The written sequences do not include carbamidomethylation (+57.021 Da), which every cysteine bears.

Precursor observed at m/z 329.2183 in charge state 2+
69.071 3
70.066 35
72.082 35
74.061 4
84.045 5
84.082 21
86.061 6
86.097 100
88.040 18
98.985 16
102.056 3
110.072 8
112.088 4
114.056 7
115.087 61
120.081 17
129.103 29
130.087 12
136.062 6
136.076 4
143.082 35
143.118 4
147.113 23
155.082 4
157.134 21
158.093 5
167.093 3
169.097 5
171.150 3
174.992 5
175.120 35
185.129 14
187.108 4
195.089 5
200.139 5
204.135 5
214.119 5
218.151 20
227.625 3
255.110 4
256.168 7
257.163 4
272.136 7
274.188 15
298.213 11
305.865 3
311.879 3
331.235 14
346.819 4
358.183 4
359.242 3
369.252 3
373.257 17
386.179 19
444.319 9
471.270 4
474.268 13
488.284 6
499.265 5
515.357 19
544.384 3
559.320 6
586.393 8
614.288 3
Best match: AAALLAK
Assignment confidence: 0.95
Not ruled out: none
Formula: C30H56N8O8 | Intensity explained: 48% | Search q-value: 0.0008
Marked peaks:
86.097	imm(L/I)
115.087	a2
143.082	b2
129.103	y1-H2O
147.113	y1
84.082	imm(K-NH3)
218.151	y2
515.357	y5
331.235	y3
130.087	y1-NH3
298.213	int(ALL)
444.319	y4
586.393	y6
256.168	int(AAL)
200.139	y2-H2O
214.119	b3
369.252	int(AALL)
Looks chimeric with: DRNLDVVR (3+, m/z 329.52): y1 175.120, b2 272.136, y2 274.188, y3 373.257, b3 386.179, y4 488.284, b4 499.265, b5 614.288

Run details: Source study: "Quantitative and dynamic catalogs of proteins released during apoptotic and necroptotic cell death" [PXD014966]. Source organism: Homo sapiens. The study maps proteins released by human myeloid cells undergoing TNF-induced apoptosis or necroptosis using label-free proteomics in time-course experiments. These runs are total proteomes of cells treated with vehicle, a caspase inhibitor, or TNF plus a SMAC mimetic for 1 to 7 hours. Experimental condition: treatment: vehicle (DMSO); time: 7 h; method: label-free. enzyme=trypsin. Acquired with HCD fragmentation.